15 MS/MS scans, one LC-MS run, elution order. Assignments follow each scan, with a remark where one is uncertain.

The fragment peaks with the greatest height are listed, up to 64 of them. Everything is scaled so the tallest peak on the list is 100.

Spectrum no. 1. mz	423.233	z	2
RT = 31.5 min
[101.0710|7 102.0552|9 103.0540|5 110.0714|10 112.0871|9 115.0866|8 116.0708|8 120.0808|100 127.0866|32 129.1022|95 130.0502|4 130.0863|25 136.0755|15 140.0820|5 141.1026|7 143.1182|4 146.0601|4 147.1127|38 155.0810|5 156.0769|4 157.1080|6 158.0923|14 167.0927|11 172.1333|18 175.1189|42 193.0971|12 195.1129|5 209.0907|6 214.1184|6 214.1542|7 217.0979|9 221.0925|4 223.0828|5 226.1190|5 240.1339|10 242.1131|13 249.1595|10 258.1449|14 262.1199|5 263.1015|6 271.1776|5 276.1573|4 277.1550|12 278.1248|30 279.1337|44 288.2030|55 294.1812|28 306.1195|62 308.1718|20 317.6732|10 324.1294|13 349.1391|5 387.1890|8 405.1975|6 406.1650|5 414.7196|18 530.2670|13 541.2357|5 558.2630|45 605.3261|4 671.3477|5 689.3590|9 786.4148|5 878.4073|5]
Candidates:
- RNTGEIR 85%
Backbone bonds with an ion: 3 of 6
Observed mass: 844.451 Da
Termini: one end was not made by the enzyme
Ion assignments:
102.0552: Imm-E
112.0871: Imm-R-NH3
157.1080: y1-H2O
158.0923: y1-NH3
175.1189: y1
271.1776: y2-NH3
288.2030: y2
414.7196: precursor-NH3++
530.2670: a5
541.2357: b5-NH3
558.2630: b5
671.3477: b6
689.3590: y6

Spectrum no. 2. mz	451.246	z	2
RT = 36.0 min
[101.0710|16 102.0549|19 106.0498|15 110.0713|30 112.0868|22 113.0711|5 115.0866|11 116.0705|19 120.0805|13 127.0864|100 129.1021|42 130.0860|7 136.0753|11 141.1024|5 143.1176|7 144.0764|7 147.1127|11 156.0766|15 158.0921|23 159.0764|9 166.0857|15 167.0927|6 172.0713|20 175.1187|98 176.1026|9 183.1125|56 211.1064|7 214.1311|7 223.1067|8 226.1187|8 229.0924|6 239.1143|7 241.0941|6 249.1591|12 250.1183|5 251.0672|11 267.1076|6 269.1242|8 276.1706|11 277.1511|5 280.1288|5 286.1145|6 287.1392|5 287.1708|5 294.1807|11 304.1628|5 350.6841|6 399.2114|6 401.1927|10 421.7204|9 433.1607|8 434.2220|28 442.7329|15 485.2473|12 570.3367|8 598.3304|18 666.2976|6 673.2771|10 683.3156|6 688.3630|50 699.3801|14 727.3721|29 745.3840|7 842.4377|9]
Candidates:
- (cam)-RPSSLER 75%
Observed mass: 900.477 Da
Ion assignments:
102.0549: Imm-E
112.0868: Imm-R-NH3
158.0921: y1-NH3
175.1187: y1
214.1311: b1
287.1392: y2-NH3
304.1628: y2
442.7329: precursor-NH3++
485.2473: b4
570.3367: a5
598.3304: b5
688.3630: y6
699.3801: a6
727.3721: b6

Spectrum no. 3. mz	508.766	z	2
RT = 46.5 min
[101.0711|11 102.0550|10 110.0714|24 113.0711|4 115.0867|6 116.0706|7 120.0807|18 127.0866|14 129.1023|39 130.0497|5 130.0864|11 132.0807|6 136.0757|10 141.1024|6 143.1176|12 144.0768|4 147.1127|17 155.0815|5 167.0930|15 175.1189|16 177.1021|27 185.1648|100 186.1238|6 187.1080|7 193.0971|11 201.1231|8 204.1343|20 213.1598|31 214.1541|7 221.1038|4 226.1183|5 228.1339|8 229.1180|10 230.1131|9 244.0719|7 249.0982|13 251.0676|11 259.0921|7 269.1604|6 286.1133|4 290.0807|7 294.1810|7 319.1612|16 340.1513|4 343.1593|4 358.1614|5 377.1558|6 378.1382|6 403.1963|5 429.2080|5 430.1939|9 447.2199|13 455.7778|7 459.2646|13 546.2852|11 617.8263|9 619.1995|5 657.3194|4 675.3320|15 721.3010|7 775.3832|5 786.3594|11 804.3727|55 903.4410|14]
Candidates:
- IVEEVQDGK 99%
Backbone bonds with an ion: 8 of 8
Observed mass: 1015.517 Da
Termini: one end was not made by the enzyme
Ion assignments:
101.0711: Imm-Q
102.0550: Imm-E
129.1023: y1-H2O
130.0864: y1-NH3
147.1127: y1
185.1648: a2
186.1238: y2-H2O
187.1080: y2-NH3
201.1231: VE-CO internal
204.1343: y2
213.1598: b2
228.1339: VQ internal
229.1180: VE internal
259.0921: EE internal
319.1612: y3
340.1513: VEE-H2O internal
343.1593: VQD internal
358.1614: VEE internal
429.2080: y4-H2O
430.1939: y4-NH3
447.2199: y4
546.2852: y5
657.3194: y6-H2O
675.3320: y6
786.3594: y7-H2O
804.3727: y7
903.4410: y8

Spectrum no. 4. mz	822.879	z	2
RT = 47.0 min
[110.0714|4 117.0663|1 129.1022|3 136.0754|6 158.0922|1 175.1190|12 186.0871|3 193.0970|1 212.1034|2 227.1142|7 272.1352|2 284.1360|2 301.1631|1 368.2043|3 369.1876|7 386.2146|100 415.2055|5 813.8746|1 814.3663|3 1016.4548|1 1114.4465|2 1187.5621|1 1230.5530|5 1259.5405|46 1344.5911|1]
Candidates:
- (cam)-SRNPGSSC(cam)IGADPNR 40%
Observed mass: 1643.743 Da
Ion assignments:
117.0663: a1
158.0922: y1-NH3
175.1190: y1
212.1034: NP internal
272.1352: y2-NH3
284.1360: b2-NH3
301.1631: b2
368.2043: y3-H2O
369.1876: y3-NH3
386.2146: y3
415.2055: b3
813.8746: precursor-H2O++
814.3663: precursor-NH3++
1016.4548: b9
1230.5530: y12
1259.5405: b12
1344.5911: y13

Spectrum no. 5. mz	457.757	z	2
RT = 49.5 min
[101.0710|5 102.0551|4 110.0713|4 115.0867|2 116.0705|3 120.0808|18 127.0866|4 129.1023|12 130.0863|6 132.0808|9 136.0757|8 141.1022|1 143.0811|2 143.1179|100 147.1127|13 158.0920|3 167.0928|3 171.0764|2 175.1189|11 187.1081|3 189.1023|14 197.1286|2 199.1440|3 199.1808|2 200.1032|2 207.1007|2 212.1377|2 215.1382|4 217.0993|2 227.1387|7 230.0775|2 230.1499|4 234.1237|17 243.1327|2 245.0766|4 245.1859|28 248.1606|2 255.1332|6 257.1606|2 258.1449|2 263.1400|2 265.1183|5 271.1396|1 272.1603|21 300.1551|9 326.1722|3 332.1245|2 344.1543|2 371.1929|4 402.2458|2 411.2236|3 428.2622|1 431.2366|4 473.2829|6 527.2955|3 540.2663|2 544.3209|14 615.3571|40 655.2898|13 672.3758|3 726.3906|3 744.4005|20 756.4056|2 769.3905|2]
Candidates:
- (cam)-LEAAAQVR 85%
Backbone bonds with an ion: 6 of 7
Observed mass: 913.499 Da
Ion assignments:
101.0710: Imm-Q
102.0551: Imm-E
115.0867: AA-CO internal
143.0811: AA internal
143.1179: a1
158.0920: y1-NH3
175.1189: y1
200.1032: AQ internal
257.1606: y2-NH3
271.1396: AAQ internal
272.1603: a2
300.1551: b2
371.1929: b3
402.2458: y3
473.2829: y4
527.2955: y5-NH3
544.3209: y5
615.3571: y6
726.3906: y7-H2O
744.4005: y7

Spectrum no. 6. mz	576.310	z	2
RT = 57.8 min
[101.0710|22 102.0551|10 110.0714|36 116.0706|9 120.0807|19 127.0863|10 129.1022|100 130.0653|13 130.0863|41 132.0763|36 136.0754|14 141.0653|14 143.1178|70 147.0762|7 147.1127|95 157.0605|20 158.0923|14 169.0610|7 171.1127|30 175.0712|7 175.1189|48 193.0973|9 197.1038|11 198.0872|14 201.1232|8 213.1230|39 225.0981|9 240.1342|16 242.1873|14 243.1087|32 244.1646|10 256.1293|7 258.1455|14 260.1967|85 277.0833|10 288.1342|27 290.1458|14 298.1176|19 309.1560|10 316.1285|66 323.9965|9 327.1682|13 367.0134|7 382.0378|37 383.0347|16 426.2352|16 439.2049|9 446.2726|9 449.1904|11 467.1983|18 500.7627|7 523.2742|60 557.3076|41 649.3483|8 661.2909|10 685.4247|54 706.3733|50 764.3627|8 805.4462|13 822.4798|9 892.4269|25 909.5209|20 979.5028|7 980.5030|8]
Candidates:
- (cam)-GQSHPSLQLK 65%
Observed mass: 1150.605 Da
Ion assignments:
101.0710: Imm-Q
110.0714: Imm-H
129.1022: y1-H2O
130.0863: y1-NH3
147.1127: y1
225.0981: b2-H2O
242.1873: y2-H2O
243.1087: b2
260.1967: y2
426.2352: PSLQ internal
439.2049: a4
449.1904: b4-H2O
467.1983: b4
685.4247: y6
764.3627: b7
822.4798: y7
892.4269: b8
909.5209: y8

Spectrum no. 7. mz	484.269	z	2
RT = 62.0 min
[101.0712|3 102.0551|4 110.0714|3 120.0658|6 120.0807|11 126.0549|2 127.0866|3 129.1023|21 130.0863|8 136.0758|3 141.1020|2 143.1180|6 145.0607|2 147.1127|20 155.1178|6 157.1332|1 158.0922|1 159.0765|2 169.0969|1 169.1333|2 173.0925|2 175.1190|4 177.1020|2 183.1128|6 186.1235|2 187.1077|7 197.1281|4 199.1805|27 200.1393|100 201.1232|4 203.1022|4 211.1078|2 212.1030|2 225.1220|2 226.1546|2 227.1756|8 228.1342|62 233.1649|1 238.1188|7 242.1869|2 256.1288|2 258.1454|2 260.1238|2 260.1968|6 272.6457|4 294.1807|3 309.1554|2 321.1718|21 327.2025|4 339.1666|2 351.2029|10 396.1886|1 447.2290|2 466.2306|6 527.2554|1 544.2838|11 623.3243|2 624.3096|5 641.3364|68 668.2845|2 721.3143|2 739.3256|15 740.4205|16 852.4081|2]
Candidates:
- (cam)-GLVPPNASR 65%
Observed mass: 966.523 Da
Ion assignments:
158.0922: y1-NH3
159.0765: AS internal
169.1333: VP-CO internal
175.1190: y1
197.1281: VP internal
200.1393: a2
212.1030: PN internal
228.1342: b2
272.6457: y5++
294.1807: VPP internal
309.1554: PPN internal
321.1718: y6++
327.2025: b3
447.2290: y4
527.2554: y5-NH3
544.2838: y5
623.3243: y6-H2O
624.3096: y6-NH3
641.3364: y6

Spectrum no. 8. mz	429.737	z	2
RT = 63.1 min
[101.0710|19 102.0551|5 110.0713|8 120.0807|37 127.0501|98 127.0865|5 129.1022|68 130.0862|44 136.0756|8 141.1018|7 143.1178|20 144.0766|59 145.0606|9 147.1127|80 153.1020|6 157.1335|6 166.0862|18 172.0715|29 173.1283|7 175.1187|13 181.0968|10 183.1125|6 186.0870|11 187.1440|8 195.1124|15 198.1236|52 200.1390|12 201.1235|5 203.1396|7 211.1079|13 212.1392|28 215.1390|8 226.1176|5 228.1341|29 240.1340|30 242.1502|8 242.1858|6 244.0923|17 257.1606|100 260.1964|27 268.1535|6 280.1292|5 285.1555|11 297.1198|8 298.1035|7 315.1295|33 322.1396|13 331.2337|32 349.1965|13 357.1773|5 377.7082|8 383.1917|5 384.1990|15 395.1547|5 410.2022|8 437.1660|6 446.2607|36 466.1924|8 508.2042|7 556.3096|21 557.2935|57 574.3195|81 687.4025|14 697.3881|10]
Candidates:
- (cam)-NIQDALK 90%
Backbone bonds with an ion: 6 of 6
Observed mass: 857.459 Da
Ion assignments:
101.0710: Imm-Q
129.1022: y1-H2O
130.0862: y1-NH3
144.0766: a1
147.1127: y1
172.0715: b1
242.1502: IQ internal
242.1858: y2-H2O
244.0923: QD internal
257.1606: a2
260.1964: y2
285.1555: b2
315.1295: QDA internal
331.2337: y3
357.1773: IQD internal
446.2607: y4
556.3096: y5-H2O
557.2935: y5-NH3
574.3195: y5
687.4025: y6

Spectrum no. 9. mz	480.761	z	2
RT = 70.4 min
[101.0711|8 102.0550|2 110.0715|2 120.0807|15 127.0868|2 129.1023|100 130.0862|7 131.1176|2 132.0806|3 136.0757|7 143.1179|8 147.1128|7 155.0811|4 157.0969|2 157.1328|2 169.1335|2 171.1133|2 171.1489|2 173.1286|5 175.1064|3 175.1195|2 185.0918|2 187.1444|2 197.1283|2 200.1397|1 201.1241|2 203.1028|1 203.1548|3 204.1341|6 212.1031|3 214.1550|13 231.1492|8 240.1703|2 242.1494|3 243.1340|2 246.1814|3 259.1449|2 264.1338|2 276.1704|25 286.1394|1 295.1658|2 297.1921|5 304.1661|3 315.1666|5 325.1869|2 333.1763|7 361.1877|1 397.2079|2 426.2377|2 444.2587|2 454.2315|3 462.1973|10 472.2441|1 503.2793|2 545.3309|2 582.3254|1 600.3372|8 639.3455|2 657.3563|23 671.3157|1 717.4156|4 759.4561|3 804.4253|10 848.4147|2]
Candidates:
- (cam)-VFGPGIEGK 90%
Backbone bonds with an ion: 7 of 8
Observed mass: 959.507 Da
Ion assignments:
102.0550: Imm-E
120.0807: Imm-F
127.0868: GP-CO internal
129.1023: a1
130.0862: y1-NH3
143.1179: GI-CO internal
147.1128: y1
155.0811: GP internal
157.0969: b1
171.1133: GI internal
204.1341: y2
212.1031: GPG internal
243.1340: IE internal
276.1704: a2
304.1661: b2
315.1666: y3-H2O
325.1869: GPGI internal
333.1763: y3
361.1877: b3
397.2079: PGIE internal
454.2315: PGIEG internal
472.2441: precursor-NH3++
503.2793: y5
582.3254: y6-H2O
600.3372: y6
639.3455: y7-H2O
657.3563: y7
804.4253: y8

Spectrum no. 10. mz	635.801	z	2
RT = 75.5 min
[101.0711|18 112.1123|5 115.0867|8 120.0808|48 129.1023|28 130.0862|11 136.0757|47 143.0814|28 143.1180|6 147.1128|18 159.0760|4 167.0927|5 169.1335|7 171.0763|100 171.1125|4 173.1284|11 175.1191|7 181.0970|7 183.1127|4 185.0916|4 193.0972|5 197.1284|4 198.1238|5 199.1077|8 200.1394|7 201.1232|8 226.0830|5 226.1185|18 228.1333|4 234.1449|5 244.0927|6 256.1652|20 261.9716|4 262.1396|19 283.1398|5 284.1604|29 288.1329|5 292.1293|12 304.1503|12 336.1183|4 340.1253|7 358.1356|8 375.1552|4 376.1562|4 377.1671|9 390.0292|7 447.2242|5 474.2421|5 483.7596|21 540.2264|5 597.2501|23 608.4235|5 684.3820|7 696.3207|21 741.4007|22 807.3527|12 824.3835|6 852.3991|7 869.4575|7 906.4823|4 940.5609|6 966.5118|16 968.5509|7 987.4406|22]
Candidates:
- (+26)-SGIYQVGYDDK 80%
Observed mass: 1269.587 Da
Ion assignments:
101.0711: Imm-Q
129.1023: y1-H2O
130.0862: y1-NH3
136.0757: Imm-Y
143.0814: a2
143.1180: GI-CO internal
147.1128: y1
171.0763: b2
171.1125: GI internal
200.1394: QV-CO internal
228.1333: QV internal
256.1652: a3
262.1396: y2
284.1604: b3
292.1293: YQ internal
336.1183: GYD internal
377.1671: y3
447.2242: b4
540.2264: y4
597.2501: y5
696.3207: y6
807.3527: y7-NH3
824.3835: y7
987.4406: y8

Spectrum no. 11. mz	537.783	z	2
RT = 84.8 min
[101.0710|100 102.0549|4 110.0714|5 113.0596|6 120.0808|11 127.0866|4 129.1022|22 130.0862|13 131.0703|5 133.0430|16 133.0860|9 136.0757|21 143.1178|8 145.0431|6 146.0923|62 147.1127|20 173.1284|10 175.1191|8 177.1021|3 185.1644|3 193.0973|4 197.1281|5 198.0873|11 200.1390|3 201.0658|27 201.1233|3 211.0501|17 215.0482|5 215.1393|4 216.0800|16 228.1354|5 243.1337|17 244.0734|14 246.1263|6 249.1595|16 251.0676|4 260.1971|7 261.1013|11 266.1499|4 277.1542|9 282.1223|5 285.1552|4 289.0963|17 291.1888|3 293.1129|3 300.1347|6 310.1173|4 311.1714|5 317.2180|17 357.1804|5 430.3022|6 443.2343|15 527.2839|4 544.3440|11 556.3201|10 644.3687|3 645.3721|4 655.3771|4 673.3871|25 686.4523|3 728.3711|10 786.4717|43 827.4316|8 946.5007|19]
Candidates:
- (cam)-AC(cam)LENLGLK 85%
Backbone bonds with an ion: 8 of 8
Observed mass: 1073.551 Da
Ion assignments:
101.0710: a1
102.0549: Imm-E
129.1022: y1-H2O
130.0862: y1-NH3
133.0430: Imm-C(cam)
147.1127: y1
260.1971: y2
261.1013: a2
285.1552: NLG internal
289.0963: b2
317.2180: y3
430.3022: y4
544.3440: y5
655.3771: y6-H2O
673.3871: y6
786.4717: y7
946.5007: y8

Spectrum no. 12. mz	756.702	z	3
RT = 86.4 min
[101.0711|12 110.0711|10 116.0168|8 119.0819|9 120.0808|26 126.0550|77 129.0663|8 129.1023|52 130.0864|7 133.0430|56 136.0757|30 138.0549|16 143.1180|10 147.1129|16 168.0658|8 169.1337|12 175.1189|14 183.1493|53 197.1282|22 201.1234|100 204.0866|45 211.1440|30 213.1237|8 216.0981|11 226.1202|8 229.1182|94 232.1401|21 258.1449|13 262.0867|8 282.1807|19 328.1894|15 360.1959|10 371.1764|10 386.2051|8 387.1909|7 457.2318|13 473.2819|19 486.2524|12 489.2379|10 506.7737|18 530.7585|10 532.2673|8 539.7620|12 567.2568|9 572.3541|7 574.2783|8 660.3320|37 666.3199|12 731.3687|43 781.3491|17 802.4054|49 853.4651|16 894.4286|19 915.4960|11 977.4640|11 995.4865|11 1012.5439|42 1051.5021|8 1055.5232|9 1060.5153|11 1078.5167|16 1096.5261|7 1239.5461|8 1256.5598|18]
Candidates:
- VTGDH(cam)VDLTTC(cam)PLAAGAQQEK 65%
- VTGD(cam)HVDLTTC(cam)PLAAGAQQEK 5%
Observed mass: 2267.084 Da
Ion assignments, assuming the first:
101.0711: Imm-Q
110.0711: Imm-H
129.1023: y1-H2O
130.0864: y1-NH3
133.0430: Imm-C(cam)
147.1129: y1
201.1234: b2
258.1449: b3
282.1807: PLA internal
328.1894: VDL internal
371.1764: C(cam)PL internal
386.2051: y3-H2O
387.1909: y3-NH3
489.2379: b9-H2O++
506.7737: y10++
532.2673: y4
539.7620: b10-H2O++
567.2568: b5
660.3320: y6
666.3199: b6
731.3687: y7
781.3491: b7
802.4054: y8
894.4286: b8
915.4960: y9
977.4640: b9-H2O
995.4865: b9
1012.5439: y10
1078.5167: b10-H2O
1096.5261: b10
1256.5598: b11

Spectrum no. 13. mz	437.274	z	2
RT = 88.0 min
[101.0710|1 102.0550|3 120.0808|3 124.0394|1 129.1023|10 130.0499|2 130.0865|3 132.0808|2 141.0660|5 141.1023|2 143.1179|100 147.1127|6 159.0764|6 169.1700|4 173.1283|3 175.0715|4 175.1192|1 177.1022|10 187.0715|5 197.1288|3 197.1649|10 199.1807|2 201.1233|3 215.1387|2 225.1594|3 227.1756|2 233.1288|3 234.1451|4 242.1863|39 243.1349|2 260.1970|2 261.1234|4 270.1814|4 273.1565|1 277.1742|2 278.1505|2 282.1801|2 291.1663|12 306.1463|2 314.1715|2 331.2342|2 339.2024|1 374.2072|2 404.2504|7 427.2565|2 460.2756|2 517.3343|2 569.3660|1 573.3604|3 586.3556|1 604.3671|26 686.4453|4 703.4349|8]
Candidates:
- (cam)-LVSLIGSK 90%
Backbone bonds with an ion: 7 of 7
Observed mass: 872.533 Da
Ion assignments:
129.1023: y1-H2O
130.0865: y1-NH3
143.1179: a1
147.1127: y1
173.1283: SL-CO internal
199.1807: LI-CO internal
201.1233: SL internal
227.1756: LI internal
234.1451: y2
242.1863: a2
270.1814: b2
273.1565: y3-H2O
291.1663: y3
339.2024: b3-H2O
404.2504: y4
517.3343: y5
586.3556: y6-H2O
604.3671: y6
703.4349: y7

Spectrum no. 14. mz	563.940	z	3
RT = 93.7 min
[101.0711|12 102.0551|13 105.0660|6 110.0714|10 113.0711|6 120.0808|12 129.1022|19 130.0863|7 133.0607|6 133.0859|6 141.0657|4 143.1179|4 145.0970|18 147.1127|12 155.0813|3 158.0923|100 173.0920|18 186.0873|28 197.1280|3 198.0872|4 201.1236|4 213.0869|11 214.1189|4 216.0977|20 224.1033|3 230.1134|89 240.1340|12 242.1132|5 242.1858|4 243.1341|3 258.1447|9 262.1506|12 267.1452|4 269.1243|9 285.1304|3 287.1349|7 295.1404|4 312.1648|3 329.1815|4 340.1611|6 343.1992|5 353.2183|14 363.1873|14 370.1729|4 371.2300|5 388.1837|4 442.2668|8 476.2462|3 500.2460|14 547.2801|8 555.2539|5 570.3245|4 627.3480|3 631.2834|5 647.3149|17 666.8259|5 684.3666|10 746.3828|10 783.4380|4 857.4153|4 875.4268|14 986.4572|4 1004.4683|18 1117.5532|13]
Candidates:
- (cam)-GATASQLEEVFHSEK 70%
Observed mass: 1688.798 Da
Ion assignments:
101.0711: Imm-Q
102.0551: Imm-E
110.0714: Imm-H
120.0808: Imm-F
129.1022: y1-H2O
130.0863: y1-NH3
147.1127: y1
158.0923: a2
173.0920: y3-H2O++
186.0873: b2
198.0872: SQ-H2O internal
216.0977: SQ internal
242.1132: y4-NH3++
243.1341: LE internal
258.1447: y2-H2O
269.1243: b3-H2O
287.1349: b3
329.1815: SQL internal
340.1611: b4-H2O
363.1873: y3
388.1837: TASQ internal
500.2460: y4
555.2539: b6-H2O
647.3149: y5
666.8259: y11++
746.3828: y6
857.4153: y7-H2O
875.4268: y7
986.4572: y8-H2O
1004.4683: y8
1117.5532: y9

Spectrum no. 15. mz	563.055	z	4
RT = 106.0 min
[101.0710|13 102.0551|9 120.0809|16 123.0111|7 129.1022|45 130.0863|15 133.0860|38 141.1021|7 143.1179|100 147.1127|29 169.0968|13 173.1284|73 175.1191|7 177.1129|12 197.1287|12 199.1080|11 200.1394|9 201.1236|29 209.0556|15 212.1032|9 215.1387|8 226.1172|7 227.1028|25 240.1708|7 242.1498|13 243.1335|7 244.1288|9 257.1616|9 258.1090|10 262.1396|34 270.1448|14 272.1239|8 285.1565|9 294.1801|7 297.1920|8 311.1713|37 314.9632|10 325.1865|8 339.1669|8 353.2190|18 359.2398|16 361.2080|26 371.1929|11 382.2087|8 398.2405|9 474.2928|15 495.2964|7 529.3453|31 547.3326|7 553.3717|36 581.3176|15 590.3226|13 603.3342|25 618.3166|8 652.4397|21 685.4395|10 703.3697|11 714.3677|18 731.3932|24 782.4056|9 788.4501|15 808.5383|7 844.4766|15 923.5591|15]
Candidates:
- (cam)-IPGGLSEAKPATPEIQEIVDK 75%
Observed mass: 2248.191 Da
Ion assignments:
101.0710: Imm-Q
102.0551: Imm-E
129.1022: y1-H2O
130.0863: y1-NH3
143.1179: a1
147.1127: y1
212.1032: PGG internal
240.1708: a2
244.1288: y2-H2O
262.1396: y2
270.1448: PAT internal
297.1920: a3
325.1865: b3
361.2080: y3
371.1929: EIQ internal
382.2087: b4
398.2405: KPAT internal
474.2928: y4
495.2964: b5
581.3176: b12-H2O++
590.3226: b12++
603.3342: y5
703.3697: b14++
714.3677: y6-NH3
731.3932: y6
782.4056: b8
844.4766: y7

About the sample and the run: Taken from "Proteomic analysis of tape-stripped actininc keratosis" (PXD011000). This one is from Homo sapiens. The study evaluates tape stripping of the stratum corneum as a non-invasive way to profile the skin proteome in actinic keratosis. Tape strips from lesional and normal skin of five patients were analysed by label-free LC-MS/MS, each in two technical replicate injections. Conditions of this sample: material: skin stratum corneum (tape strip); clinical group: actinic keratosis lesion. Proteins were subjected to digestion with trypsin. The mass spectrometer used was Q Exactive, with HCD as the fragmentation method.